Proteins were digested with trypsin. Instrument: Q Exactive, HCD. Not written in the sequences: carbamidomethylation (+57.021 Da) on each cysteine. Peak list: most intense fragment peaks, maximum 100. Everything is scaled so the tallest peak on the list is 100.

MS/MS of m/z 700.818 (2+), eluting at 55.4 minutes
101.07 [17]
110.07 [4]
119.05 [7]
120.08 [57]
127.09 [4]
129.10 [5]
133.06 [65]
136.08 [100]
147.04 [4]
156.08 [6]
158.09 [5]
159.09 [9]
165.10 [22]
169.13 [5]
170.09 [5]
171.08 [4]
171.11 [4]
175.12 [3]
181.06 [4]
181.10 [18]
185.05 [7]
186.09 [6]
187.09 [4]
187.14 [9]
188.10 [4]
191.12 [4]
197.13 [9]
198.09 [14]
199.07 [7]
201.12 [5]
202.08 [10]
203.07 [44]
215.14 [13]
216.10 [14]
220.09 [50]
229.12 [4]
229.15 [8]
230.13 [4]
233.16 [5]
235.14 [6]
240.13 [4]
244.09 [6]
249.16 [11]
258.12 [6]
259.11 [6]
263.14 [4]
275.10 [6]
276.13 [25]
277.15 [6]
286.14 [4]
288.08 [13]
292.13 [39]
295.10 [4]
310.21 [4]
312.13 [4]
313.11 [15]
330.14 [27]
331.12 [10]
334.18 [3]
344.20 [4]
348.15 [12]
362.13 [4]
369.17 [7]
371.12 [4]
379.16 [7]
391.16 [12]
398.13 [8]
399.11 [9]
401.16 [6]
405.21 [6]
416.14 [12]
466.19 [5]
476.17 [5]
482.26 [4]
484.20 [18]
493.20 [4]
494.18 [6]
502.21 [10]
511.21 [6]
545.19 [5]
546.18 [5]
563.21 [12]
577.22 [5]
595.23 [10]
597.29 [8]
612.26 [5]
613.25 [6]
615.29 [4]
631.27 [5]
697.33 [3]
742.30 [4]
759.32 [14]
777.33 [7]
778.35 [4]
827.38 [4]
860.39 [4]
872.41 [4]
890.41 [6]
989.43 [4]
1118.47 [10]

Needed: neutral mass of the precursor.
That works out to 1399.621 Da: (m/z − 1.00728) × 2.

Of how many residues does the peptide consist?
Length: 12 residues.

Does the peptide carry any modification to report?
No, none to report.

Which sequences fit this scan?
FQDGDLTLYQSN
Probability: 99%

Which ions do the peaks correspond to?
136.08 is immonium Y, 133.06 is y1, 120.08 is immonium F, 220.09 is y2, 203.07 is y2-NH3, 292.13 is internal YQ, 330.14 is y3-H2O, 276.13 is b2, 101.07 is immonium Q, 759.32 is b7-H2O, 216.10 is internal QS, 198.09 is internal QS-H2O, 288.08 is internal DGD, 215.14 is internal LT, 563.21 is b5, 391.16 is b3, 416.14 is internal QDGD, 348.15 is y3, 249.16 is internal LY-CO, 331.12 is y3-NH3, 202.08 is y2-H2O, 197.13 is internal LT-H2O, 187.14 is internal LT-CO, 777.33 is b7, 379.16 is internal YQS, 259.11 is b2-NH3, 494.18 is y4-NH3, 401.16 is internal DGDL, 244.09 is internal QD, 890.41 is b8, 258.12 is b2-H2O, 277.15 is internal LY, 511.21 is y4, 405.21 is internal LYQ, 545.19 is b5-H2O, 546.18 is b5-NH3, 201.12 is internal DL-CO, 872.41 is b8-H2O, 188.10 is internal QS-CO, 286.14 is internal GDL, 493.20 is y4-H2O, 229.12 is internal DL

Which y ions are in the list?
y1, y2, y3 and y4.

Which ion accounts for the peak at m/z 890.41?
What appears at m/z 890.41 is b8, namely the first 8 residues (FQDGDLTL), charge 1+.